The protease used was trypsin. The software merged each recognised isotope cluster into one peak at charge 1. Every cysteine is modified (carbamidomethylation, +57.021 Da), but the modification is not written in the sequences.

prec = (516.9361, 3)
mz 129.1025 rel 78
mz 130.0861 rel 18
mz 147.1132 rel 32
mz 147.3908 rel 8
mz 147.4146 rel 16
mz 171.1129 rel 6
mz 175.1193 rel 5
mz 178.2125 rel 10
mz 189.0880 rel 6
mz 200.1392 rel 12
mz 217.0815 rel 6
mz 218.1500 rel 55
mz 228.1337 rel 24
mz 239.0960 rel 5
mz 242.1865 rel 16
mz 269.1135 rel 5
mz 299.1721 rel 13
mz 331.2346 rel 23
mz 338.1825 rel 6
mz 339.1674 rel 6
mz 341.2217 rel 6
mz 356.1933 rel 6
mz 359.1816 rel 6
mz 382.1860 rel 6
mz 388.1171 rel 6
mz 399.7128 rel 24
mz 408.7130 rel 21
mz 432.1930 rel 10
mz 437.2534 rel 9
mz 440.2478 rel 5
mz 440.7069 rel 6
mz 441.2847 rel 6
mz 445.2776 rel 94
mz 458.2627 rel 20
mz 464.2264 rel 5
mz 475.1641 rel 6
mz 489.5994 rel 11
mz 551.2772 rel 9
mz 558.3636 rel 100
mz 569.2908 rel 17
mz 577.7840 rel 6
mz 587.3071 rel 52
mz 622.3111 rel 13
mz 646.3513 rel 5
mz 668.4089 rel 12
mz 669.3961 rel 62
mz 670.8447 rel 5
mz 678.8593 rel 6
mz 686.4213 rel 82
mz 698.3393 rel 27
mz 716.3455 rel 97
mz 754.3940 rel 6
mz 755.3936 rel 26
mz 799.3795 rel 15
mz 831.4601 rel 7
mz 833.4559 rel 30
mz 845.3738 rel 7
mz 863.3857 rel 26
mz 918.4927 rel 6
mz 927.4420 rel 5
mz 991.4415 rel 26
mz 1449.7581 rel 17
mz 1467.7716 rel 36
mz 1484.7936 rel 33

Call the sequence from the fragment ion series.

Precursor: m/z 516.9361; charge: 3+; neutral mass: 1547.786 Da.

Reading the y ions from the C-terminus, with water plus a proton (19.018) as the start:
y1 147.1132: +128.0954 = K
y2 218.1500: +71.0368 = A
y3 331.2346: +113.0846 = L/I
y4 445.2776: +114.0430 = N
y5 558.3636: +113.0860 = L/I
y6 686.4213: +128.0577 = Q
y7 833.4559: +147.0346 = M(+15.99)
From the last y ion up to MH+: 715.34 = an open gap

b series (read from the N-terminus; start 1.007, a proton):
b2 242.1865: +241.1792 = a gap that could be K + L/I
b4 458.2627: +216.0762 = a gap that could be D + T, or E + S
b5 587.3071: +129.0444 = E
b6 716.3455: +129.0384 = E
b7 863.3857: +147.0402 = M(+15.99)
b8 991.4415: +128.0558 = Q

Combined: [241.1792 Da][216.0762 Da]EEM(+15.99)QLNLAK. These steps give only the mass of each gap. L stands for leucine or isoleucine, which have the same mass.

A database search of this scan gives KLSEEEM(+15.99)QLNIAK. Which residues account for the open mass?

The gap of 241.1792 is KL, calculated 241.179.
The gap of 216.0762 is SE, calculated 216.075.
Total: 1547.787 Da calculated, 1547.786 Da from the precursor.

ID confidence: firm
Peak labels: 147.1132 = y1+; 218.1500 = y2+; 331.2346 = y3+; 445.2776 = y4+; 558.3636 = y5+; 686.4213 = y6+; 833.4559 = y7+; 242.1865 = b2+; 458.2627 = b4+; 587.3071 = b5+; 716.3455 = b6+; 863.3857 = b7+; 432.1930 = b7++; 991.4415 = b8+; 129.1025 = y1-H2O+; 130.0861 = y1-NH3+; 200.1392 = y2-H2O+; 669.3961 = y6-NH3+; 440.2478 = b4-H2O+; 569.2908 = b5-H2O+; 698.3393 = b6-H2O+; 799.3795 = b7-CH4SO+; 845.3738 = b7-H2O+; 927.4420 = b8-CH4SO+; 189.0880 = int SE-CO; 217.0815 = int SE; 228.1337 = int LN; 299.1721 = int NIA; 341.2217 = int LNI; 356.1933 = int QLN; 475.1641 = int SEEE